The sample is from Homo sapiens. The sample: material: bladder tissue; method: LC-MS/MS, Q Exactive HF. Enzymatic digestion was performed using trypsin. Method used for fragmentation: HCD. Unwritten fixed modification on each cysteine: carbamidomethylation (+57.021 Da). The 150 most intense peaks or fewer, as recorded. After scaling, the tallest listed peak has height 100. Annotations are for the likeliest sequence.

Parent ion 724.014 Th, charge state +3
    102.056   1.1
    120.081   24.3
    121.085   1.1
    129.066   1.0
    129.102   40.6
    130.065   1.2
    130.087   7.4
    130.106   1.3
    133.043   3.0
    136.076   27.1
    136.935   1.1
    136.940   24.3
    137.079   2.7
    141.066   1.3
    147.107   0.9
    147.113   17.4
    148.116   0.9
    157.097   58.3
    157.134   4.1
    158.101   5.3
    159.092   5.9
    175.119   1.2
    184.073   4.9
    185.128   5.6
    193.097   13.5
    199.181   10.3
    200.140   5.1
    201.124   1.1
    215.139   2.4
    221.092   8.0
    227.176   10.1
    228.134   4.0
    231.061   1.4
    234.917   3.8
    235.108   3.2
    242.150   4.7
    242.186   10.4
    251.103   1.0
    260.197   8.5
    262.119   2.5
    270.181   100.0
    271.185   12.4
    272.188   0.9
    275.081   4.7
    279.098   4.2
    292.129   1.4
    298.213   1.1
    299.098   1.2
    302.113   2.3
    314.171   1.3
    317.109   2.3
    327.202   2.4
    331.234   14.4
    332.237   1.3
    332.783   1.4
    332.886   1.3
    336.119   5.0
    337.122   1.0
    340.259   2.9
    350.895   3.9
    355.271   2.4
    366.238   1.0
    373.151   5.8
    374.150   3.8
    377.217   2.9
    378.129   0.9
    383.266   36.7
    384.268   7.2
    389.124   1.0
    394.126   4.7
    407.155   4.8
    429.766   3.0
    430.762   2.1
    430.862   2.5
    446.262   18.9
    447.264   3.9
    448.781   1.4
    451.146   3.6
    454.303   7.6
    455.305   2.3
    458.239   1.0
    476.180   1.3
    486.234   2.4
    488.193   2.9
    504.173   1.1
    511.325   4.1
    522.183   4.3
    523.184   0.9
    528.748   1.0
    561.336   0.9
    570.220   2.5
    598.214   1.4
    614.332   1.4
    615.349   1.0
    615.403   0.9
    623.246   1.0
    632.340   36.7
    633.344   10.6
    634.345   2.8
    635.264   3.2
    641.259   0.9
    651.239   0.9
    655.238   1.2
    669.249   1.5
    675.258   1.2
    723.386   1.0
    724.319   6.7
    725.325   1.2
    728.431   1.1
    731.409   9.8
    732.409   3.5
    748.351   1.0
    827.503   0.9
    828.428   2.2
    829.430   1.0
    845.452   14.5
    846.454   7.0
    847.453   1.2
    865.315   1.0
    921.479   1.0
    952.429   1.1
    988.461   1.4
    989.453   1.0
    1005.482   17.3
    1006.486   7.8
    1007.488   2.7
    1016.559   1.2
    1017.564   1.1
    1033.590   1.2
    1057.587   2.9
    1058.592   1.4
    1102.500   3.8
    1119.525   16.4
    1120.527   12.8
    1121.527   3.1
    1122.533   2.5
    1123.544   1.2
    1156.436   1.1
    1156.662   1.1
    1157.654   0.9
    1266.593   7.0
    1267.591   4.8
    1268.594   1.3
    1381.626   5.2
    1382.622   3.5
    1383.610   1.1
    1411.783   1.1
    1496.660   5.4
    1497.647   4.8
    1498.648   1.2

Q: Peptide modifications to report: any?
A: Yes, list carbamylation on the N-terminus.

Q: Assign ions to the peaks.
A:
ion	m/z
b_2	270.181
b_1	157.097
a_1	129.102
y_5	632.340
b_3	383.266
imm. Y	136.076
imm. F	120.081
y_4	446.262
y_1	147.113
y_8	1005.482
y_9	1119.525
y_7	845.452
y_3	331.234
int GY-CO	193.097
y_9 13C	1120.527
b_2 13C	271.185
y_5 13C	633.344
a_2	242.186
int LL-CO	199.181
int LL	227.176
y_6	731.409
y_2	260.197
int GY	221.092
y_8 13C	1006.486
b_4	454.303
y_1-NH3	130.087
b_3 13C	384.268
y_10	1266.593
y_7 13C	846.454
imm. W	159.092
int WDA	373.151
int LA	185.128
y_12	1496.660
b_1 13C	158.101
y_11	1381.626
int GYD	336.119
int AGYD	407.155
y_10 13C	1267.591
int LAG	242.150
int YDD	394.126
int NC	275.081
int YD	279.098
b_5	511.325
int LA-CO	157.134
y_4 13C	447.264
y_9-NH3	1102.500
int CNV	374.150
int GYDD	451.146
y_6 13C	732.409
y_11 13C	1382.622
y_9 13C2	1121.527
imm. C(cam)	133.043
int NCNV	488.193
y_5 13C2	634.345
y_8 13C2	1007.488
imm. Y 13C	137.079
int FN	262.119
y_9 13C3	1122.533
int WDAL	486.234
a_3	355.271
b_4 13C	455.305
int WD	302.113
y_7-NH3	828.428
int DD	231.061
y_5-H2O	614.332
int AGY	292.129
y_8-NH3	988.461
a_1 13C	130.106
y_3 13C	332.237
y_10 13C2	1268.594
y_7 13C2	847.453
int LLA	298.213
imm. F 13C	121.085
int YD-CO	251.103
int GYD 13C	337.122
int NCN	389.124
int AG	129.066
y_7-NH3 13C	829.430
b_2 13C2	272.188
y_1 13C	148.116
int DDF	378.129

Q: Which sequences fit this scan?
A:
* [Carbamyl]-LLLAGYDDFNCNVWDALK, probability 0.99

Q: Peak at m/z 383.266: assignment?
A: Peak at m/z 383.266, assigned b_3: the first 3 residues (LLL), charge 1+.

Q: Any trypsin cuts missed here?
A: No.